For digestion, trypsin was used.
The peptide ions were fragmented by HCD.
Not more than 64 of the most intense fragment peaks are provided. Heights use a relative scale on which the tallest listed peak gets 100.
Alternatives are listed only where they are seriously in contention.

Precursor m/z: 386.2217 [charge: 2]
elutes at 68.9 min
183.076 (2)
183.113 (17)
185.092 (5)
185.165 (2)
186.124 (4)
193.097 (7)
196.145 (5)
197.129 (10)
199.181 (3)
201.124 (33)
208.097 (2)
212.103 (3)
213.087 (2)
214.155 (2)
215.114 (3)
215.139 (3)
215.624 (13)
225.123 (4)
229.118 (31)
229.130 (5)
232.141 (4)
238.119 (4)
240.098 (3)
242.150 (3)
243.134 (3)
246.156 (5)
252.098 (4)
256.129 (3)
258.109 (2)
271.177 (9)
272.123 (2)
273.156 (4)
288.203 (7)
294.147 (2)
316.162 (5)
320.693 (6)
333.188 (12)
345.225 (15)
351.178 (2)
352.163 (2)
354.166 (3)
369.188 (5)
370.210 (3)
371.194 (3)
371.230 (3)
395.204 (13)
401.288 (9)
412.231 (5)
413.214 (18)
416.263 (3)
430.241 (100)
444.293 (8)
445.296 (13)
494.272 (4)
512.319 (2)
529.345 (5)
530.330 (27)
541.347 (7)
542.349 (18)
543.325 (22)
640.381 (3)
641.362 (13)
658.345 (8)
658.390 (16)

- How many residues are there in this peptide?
  Length: 7 residues.

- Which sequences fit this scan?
  LDIPSAR
Chance of being right: 0.99

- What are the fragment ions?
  [(430.24, "y4"), (201.12, "a2"), (229.12, "b2"), (543.33, "y5"), (413.21, "y4-NH3"), (215.62, "y4^2+"), (333.19, "y3"), (316.16, "y3-NH3"), (229.13, "y2-NH3"), (185.09, "int. PS"), (412.23, "y4-H2O"), (246.16, "y2"), (238.12, "int. PSA-H2O"), (256.13, "int. PSA")]